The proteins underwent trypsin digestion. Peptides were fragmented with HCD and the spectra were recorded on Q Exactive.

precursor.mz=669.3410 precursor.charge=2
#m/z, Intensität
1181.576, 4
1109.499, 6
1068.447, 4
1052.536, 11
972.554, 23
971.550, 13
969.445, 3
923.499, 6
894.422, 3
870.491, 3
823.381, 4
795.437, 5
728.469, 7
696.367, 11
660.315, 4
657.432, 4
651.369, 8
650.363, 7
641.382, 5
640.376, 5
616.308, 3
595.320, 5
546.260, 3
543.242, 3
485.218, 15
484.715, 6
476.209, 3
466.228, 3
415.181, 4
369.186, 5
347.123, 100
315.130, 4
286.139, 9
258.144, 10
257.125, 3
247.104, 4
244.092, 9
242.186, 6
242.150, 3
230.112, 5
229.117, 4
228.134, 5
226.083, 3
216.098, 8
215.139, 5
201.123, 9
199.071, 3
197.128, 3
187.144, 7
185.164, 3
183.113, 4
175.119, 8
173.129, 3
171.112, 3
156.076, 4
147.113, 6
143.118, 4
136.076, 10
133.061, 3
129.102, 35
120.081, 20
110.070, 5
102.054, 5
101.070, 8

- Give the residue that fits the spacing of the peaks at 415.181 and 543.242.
  The gap is 128.061, which matches glutamine (Q), residue mass 128.059.

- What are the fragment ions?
  129.102 (a1), 1052.536 (y9), 696.367 (y6), 258.144 (a2), 136.076 (imm(Y)), 286.139 (b2), 175.119 (y1), 101.070 (imm(Q)), 923.499 (y8), 795.437 (y7), 595.320 (y5), 102.054 (imm(E)), 415.181 (b3), 1181.576 (y10), 543.242 (b4)

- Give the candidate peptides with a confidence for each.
  [Carbamidomethyl]-VEEQVTGSYLR (confidence 90%)